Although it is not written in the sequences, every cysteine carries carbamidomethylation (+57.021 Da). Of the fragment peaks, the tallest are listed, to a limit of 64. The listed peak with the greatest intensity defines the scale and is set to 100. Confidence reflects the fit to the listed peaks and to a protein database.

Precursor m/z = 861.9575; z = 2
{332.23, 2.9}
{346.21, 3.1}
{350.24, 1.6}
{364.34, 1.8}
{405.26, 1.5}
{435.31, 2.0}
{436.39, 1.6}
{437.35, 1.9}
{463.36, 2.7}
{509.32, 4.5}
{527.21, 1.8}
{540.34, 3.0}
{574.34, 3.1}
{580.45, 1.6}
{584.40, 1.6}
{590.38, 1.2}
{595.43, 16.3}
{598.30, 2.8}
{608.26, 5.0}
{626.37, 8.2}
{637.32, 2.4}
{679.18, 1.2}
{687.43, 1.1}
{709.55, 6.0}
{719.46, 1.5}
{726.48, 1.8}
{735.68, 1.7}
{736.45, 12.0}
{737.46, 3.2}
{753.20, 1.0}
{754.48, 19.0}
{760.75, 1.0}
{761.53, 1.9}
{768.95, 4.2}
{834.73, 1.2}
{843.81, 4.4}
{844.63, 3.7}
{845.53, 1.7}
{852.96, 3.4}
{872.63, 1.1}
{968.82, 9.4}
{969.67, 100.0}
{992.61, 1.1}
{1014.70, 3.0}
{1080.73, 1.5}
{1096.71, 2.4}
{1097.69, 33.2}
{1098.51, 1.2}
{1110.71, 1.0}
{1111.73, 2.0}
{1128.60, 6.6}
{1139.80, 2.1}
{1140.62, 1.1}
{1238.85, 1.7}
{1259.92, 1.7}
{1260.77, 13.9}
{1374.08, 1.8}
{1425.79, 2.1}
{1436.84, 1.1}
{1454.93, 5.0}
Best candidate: VSYLYQPYNPSILR(+10) (near certain, 99%)
Modifications: a heavy SILAC label on R14
Elemental formula: C75[13C]6H121N15[15N]4O22
Precursor error: -0.7 ppm
Cleavages seen: 7 of 13
Residues whose order the peaks leave open: V1-S2, Y3-L4, P7-Y8, P10-I12, L13-R14
Fragment annotation: y5 = 595.43, y6 = 709.55, y8 = 969.67, y9 = 1097.69, y10 = 1260.77, y12^2 = 768.95, b4 = 463.36, b5 = 626.37, b6 = 754.48, b8 = 1014.70, b9 = 1128.60, b12 = 1425.79, y9-H2O^2 = 540.34, b3-H2O = 332.23, b5-H2O = 608.26, b6-H2O = 736.45, a5 = 598.30, prec-H2O^2 = 852.96, y9 M+1 = 1098.51

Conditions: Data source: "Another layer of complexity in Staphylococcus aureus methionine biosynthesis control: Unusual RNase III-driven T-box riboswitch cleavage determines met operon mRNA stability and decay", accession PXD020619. Sample species: Staphylococcus aureus subsp. aureus str. Newman. The protease used was trypsin. The fragments were produced by CID. Fragment tolerance: 0.5 m/z.